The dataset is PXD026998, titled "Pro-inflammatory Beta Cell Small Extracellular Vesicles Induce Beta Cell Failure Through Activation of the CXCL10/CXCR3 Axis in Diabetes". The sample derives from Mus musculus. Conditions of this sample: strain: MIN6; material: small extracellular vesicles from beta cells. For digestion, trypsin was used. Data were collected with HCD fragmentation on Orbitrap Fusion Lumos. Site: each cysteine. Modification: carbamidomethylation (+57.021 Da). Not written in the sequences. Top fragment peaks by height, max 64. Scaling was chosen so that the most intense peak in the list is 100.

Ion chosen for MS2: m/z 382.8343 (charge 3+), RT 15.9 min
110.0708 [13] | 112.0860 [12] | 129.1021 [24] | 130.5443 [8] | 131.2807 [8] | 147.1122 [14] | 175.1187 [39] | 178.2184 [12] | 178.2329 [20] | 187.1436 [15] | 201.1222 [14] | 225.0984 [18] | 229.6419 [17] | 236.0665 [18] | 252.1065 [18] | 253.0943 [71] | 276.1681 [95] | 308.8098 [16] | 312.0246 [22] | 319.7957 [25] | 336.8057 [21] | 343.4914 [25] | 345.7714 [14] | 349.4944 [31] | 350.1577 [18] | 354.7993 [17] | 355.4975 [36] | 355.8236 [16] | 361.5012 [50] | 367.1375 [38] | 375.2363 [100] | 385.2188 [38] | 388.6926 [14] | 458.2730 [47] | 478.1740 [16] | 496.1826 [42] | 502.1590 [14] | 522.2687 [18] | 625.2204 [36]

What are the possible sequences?
DHNEEM[Oxidation]VTR
Match probability: 99%

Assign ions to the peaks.
175.12 y1 | 276.17 y2 | 375.24 y3 | 522.27 y4 | 253.09 b2 | 367.14 b3 | 496.18 b4 | 625.22 b5 | 458.27 y4-CH4SO | 478.17 b4-H2O | 225.10 a2 | 361.50 prec-CH4SO(3+) | 201.12 int(VT) | 110.07 Imm-H | 112.09 Imm-R-NH3

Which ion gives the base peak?
For m/z 375.2363, the assignment is y3: the last 3 residues (VTR), charge 1+.

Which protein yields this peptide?
Secretogranin-1 (Chgb, P16014), residues 27 to 35.